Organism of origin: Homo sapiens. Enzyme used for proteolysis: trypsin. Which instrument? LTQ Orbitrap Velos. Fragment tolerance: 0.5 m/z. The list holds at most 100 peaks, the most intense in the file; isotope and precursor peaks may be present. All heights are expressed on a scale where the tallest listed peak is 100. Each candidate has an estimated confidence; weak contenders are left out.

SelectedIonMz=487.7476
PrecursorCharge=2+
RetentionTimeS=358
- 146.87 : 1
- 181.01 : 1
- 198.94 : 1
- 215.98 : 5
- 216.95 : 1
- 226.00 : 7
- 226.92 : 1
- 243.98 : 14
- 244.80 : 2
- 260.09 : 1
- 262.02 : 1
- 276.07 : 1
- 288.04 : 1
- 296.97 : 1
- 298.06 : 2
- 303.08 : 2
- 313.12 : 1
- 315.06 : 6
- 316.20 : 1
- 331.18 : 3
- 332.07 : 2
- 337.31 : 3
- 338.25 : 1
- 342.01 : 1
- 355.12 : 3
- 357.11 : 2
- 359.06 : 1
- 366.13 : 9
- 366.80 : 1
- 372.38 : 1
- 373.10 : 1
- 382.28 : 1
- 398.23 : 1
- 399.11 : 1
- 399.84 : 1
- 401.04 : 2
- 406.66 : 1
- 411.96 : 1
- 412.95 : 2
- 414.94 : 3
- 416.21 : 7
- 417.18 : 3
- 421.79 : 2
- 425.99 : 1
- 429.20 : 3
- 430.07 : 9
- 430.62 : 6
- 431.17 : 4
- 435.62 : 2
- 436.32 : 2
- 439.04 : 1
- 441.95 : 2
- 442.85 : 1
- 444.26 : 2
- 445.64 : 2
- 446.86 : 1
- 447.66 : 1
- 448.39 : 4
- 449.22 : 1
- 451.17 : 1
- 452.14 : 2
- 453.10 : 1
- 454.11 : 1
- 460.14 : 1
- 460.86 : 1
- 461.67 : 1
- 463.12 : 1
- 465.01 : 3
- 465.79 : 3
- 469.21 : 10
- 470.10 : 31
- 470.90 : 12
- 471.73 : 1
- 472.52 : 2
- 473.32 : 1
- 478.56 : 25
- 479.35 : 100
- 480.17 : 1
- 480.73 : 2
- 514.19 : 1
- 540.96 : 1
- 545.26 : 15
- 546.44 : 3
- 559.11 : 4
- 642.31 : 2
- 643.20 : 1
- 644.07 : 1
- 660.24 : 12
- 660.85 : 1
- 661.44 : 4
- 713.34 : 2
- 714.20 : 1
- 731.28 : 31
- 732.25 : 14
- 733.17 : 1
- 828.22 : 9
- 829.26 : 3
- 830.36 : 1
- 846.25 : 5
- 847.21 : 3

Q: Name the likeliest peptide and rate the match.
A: NEADELRK (very likely, 90%)

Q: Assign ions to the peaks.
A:
416.21	y3
545.26	y4
660.24	y5
731.28	y6
366.13	y6++
430.62	y7++
243.98	b2
315.06	b3
430.07	b4
559.11	b5
828.22	b7
226.00	b2-H2O
215.98	a2
478.56	precursor-H2O++
417.18	y3 13C
546.44	y4 13C
732.25	y6 13C
829.26	b7 13C

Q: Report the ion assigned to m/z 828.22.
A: Identity of m/z 828.22: b7 - the first 7 residues (NEADELR), charge 1+.

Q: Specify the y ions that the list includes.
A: y3, y4, y5, y6 and y7.